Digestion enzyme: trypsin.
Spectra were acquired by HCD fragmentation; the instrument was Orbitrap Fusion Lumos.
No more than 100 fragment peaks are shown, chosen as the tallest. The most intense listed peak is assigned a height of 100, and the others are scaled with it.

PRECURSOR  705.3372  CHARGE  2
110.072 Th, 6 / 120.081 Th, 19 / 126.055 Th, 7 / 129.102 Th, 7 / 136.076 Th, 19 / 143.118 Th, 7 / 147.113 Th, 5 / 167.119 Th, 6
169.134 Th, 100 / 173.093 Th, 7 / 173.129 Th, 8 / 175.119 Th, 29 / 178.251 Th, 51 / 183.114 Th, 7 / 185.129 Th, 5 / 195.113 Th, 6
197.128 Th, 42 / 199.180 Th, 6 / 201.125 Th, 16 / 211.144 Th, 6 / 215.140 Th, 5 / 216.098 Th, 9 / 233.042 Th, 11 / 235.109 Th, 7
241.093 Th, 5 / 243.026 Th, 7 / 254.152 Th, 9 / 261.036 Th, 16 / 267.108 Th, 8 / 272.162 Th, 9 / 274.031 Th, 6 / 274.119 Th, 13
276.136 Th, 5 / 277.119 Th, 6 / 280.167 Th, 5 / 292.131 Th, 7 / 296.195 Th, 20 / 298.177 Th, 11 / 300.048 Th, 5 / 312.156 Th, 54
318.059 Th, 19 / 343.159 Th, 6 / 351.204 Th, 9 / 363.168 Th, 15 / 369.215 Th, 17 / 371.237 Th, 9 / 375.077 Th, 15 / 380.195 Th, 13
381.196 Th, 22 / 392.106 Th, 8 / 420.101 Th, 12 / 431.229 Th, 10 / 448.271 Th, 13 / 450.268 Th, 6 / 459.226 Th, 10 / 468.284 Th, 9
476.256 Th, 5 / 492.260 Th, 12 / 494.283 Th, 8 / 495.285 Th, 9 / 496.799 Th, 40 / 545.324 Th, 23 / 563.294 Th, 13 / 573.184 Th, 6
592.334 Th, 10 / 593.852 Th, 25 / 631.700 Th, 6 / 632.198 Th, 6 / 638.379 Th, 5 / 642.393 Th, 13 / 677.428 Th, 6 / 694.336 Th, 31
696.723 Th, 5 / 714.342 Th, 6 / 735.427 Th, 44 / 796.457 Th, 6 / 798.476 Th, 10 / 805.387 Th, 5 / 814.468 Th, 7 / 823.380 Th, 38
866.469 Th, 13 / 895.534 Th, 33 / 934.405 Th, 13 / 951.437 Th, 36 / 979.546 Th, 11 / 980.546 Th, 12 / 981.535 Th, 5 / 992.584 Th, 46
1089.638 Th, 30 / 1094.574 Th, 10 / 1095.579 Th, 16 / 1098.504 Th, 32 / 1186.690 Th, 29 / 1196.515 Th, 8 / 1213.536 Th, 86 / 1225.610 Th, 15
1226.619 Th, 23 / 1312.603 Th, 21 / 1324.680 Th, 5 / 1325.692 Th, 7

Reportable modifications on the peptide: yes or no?
No.

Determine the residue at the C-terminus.
R, that is, arginine.

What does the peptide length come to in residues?
12 residues long.

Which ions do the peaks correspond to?
169.134 -> a2 | 1213.536 -> y10 | 312.156 -> b3 | 197.128 -> b2 | 823.380 -> y7 | 951.437 -> y8 | 1098.504 -> y9 | 694.336 -> y6 | 175.119 -> y1 | 1312.603 -> y11 | 120.081 -> imm(F) | 563.294 -> y5 | 934.405 -> y8-NH3 | 492.260 -> y4 | 431.229 -> a4 | 459.226 -> b4 | 1196.515 -> y10-NH3

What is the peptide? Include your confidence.
PVDFQEMASVMR
Confidence in the match: good
Other candidates: none close

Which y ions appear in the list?
y1, y4, y5, y6, y7, y8, y9, y10 and y11.

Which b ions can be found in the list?
b2, b3 and b4.

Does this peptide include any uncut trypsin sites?
No missed cleavages.

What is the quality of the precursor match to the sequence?
Calculated m/z 705.3312 implies an error of +8.5 ppm.